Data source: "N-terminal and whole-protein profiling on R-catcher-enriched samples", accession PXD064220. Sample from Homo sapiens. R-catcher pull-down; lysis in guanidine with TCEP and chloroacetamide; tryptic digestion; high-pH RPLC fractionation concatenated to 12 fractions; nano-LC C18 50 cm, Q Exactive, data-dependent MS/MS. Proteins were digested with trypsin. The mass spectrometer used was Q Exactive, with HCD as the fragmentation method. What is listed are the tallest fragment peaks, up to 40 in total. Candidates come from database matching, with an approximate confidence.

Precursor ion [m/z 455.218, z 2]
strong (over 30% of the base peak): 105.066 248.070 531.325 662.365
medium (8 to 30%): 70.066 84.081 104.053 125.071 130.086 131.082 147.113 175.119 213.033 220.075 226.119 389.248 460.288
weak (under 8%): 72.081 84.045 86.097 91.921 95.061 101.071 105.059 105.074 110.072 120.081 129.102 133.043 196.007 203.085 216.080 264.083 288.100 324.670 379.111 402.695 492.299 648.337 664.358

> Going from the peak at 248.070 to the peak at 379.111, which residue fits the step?
Gap: 131.041 | Match: methionine (M) | Residue mass: 131.040

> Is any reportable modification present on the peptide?
Yes: carbamidomethylation on C2.

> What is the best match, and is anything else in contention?
SC(cam)MAATLR (firm)

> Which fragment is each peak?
{"662.365": "y6", "248.070": "b2", "531.325": "y5", "104.053": "imm M", "460.288": "y4", "220.075": "a2", "175.119": "y1", "389.248": "y3", "86.097": "imm L/I", "379.111": "b3", "133.043": "imm C(cam)", "203.085": "int. MA", "402.695": "y7-H2O^2"}